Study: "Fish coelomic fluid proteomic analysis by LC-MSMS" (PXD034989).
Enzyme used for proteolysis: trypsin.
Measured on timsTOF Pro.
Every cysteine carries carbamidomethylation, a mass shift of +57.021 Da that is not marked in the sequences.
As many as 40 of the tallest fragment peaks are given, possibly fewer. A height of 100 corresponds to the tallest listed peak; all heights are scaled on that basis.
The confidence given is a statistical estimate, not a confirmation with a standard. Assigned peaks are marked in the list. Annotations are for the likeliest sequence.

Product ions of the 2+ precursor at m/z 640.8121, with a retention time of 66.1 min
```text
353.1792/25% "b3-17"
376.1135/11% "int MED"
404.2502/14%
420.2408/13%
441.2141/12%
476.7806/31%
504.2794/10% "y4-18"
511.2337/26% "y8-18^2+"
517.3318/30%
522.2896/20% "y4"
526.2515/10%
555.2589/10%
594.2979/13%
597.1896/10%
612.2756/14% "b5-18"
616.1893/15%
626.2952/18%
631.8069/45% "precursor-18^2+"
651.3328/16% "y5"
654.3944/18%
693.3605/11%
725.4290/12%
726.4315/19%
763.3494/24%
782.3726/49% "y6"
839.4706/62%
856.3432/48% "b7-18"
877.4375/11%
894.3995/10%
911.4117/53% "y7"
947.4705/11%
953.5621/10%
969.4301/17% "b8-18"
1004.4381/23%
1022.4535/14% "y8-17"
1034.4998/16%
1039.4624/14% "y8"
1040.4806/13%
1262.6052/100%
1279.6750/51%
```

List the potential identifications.
QLQEMEDLFK [secure]

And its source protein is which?
Laminin subunit gamma-2 (lamc2, A0A6P6JPU8, Carassius auratus), residues 580 to 589 (shared; other genes: 8).

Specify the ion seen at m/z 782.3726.
What appears at m/z 782.3726 is y6, namely the last 6 residues (MEDLFK), charge 1+.

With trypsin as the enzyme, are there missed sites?
It has none.